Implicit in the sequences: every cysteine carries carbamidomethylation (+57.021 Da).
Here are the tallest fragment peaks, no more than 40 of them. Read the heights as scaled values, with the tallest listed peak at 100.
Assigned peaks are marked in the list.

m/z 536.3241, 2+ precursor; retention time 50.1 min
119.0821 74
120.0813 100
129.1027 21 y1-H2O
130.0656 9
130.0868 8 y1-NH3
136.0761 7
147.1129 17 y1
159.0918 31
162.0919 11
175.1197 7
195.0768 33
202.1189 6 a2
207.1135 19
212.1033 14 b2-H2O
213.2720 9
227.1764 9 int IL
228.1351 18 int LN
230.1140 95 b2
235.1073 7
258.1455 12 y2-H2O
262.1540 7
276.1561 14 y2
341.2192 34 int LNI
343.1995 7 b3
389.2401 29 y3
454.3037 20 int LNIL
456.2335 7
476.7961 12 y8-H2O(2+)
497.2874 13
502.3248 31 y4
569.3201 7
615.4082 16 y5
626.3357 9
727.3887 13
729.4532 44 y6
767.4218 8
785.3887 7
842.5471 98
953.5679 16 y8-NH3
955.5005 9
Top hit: TQLNILLEK (75%); or TQLNLLLEK (20%)
Precursor neutral mass: 1070.634 Da

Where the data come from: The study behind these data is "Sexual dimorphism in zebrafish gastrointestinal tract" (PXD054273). The sample derives from Danio rerio. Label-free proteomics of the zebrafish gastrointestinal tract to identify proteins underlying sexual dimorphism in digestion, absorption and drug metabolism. Conditions of this sample: material: gastrointestinal tract. Enzyme used for proteolysis: trypsin. Mass spectrometer Q Exactive HF, fragmentation HCD.